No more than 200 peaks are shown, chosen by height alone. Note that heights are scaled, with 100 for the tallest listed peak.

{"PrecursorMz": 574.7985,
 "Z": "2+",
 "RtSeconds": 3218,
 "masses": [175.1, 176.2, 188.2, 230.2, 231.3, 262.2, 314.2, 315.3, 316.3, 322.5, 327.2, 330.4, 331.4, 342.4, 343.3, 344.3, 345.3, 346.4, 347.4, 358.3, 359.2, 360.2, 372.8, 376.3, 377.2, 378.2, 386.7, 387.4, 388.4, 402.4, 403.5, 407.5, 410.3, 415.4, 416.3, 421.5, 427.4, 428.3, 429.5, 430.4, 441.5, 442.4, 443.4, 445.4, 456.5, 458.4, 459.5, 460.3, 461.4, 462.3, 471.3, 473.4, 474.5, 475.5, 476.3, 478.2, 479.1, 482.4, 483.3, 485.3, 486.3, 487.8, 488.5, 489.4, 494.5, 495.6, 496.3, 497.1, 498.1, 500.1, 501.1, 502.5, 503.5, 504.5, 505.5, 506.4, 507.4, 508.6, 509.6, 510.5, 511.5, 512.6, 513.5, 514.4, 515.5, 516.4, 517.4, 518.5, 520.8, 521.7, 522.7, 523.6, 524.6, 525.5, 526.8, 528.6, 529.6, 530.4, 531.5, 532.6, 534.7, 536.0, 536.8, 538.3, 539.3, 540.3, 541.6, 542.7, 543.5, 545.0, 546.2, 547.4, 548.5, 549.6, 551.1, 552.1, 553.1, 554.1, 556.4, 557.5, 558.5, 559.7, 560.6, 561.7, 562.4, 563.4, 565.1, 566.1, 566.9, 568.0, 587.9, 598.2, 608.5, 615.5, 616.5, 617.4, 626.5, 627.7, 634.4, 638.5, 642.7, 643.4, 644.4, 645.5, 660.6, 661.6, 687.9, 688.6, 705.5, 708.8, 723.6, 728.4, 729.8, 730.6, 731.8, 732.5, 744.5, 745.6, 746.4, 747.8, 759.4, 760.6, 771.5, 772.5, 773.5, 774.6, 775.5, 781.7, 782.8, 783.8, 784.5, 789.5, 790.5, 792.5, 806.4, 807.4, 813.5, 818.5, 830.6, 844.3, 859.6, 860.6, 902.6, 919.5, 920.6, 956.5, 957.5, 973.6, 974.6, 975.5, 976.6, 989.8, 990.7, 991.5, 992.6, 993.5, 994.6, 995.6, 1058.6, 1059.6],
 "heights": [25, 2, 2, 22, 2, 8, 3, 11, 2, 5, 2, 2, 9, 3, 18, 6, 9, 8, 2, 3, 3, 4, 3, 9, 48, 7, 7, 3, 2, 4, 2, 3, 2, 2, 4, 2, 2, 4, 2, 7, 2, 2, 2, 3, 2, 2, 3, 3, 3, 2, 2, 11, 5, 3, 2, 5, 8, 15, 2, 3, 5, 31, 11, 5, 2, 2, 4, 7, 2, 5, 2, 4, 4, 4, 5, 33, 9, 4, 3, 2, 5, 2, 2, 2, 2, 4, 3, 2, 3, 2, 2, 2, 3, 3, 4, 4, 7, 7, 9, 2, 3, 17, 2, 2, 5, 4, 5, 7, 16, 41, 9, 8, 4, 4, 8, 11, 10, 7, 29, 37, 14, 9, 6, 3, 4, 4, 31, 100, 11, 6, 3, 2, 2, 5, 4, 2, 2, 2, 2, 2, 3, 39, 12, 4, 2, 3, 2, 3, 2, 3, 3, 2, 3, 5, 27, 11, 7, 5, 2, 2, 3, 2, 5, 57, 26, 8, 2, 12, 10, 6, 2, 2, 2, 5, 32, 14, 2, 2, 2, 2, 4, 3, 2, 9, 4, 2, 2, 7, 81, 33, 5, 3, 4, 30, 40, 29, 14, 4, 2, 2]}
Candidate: (+229.16)-LYHESDR
Match probability: 0.95
Mods: a TMT 6/10/11-plex tag on the N-terminus
Molecular formula: C47[13C]4H78N13[15N]O16
Intensity explained: 35%
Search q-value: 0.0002
Measured neutral mass: 1147.582 Da
Interpreted peaks: 566.1 (parent-H2O 2+) | 974.6 (b6) | 772.5 (b4) | 377.2 (y3) | 643.4 (b3 or y5) | 975.5 (b6 isotope) | 506.4 (b2) | 806.4 (y6) | 487.8 (b6 2+) | 773.5 (b4 isotope) | 175.1 (y1) | 343.3 (b1) | 807.4 (y6 isotope) | 315.3 (a1) | 507.4 (b2 isotope) | 378.2 (y3 isotope) | 859.6 (b5) | 860.6 (b5 isotope) | 956.5 (b6-H2O)

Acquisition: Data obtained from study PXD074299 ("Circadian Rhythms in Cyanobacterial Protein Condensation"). The sample material stems from Synechococcus elongatus PCC 7942 = FACHB-805. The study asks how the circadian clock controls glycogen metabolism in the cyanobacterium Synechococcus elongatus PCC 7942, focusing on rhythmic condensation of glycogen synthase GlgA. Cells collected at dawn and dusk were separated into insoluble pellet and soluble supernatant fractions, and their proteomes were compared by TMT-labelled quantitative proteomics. Sample details: strain: PCC 7942; time: dawn; extract: soluble supernatant fraction. Proteolytic enzyme: trypsin. Instrument = Orbitrap Fusion Lumos; fragmentation = CID. Fragments were measured at unit resolution, so match them within 0.5 m/z.